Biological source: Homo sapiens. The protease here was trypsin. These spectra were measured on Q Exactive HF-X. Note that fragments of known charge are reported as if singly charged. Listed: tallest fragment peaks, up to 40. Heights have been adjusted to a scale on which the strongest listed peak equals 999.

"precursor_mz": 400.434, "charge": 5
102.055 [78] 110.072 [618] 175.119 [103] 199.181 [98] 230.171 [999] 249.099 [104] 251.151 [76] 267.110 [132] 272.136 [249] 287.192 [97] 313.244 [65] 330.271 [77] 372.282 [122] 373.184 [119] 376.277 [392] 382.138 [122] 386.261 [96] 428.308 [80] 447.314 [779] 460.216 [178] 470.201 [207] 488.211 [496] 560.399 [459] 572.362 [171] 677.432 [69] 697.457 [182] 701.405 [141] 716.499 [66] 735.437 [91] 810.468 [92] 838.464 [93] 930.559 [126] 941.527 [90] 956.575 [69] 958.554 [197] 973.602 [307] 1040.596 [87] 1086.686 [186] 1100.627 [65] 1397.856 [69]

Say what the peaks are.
[(376.277, "y1"), (447.314, "y2"), (560.399, "y3"), (697.457, "y4"), (941.527, "y6"), (1040.596, "y7"), (1397.856, "y8"), (272.136, "b2"), (488.211, "b4"), (958.554, "b6"), (470.201, "b4-H2O"), (373.184, "a3"), (460.216, "a4"), (930.559, "a6"), (249.099, "int EH-H2O"), (251.151, "int HL"), (267.110, "int EH"), (382.138, "int DEH"), (572.362, "int K(tmt)VD"), (701.405, "int K(tmt)VDE"), (102.055, "immonium E"), (110.072, "immonium H"), (230.171, "cleaved tag")]

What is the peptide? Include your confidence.
  RDESLK(tmt)VDEHLAK(tmt) [99%]

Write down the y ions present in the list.
y1, y2, y3, y4, y6, y7 and y8.

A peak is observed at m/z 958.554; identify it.
The signal at m/z 958.554 corresponds to b6, namely the first 6 residues (RDESLK), charge 1+.

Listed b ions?
b2, b4 and b6.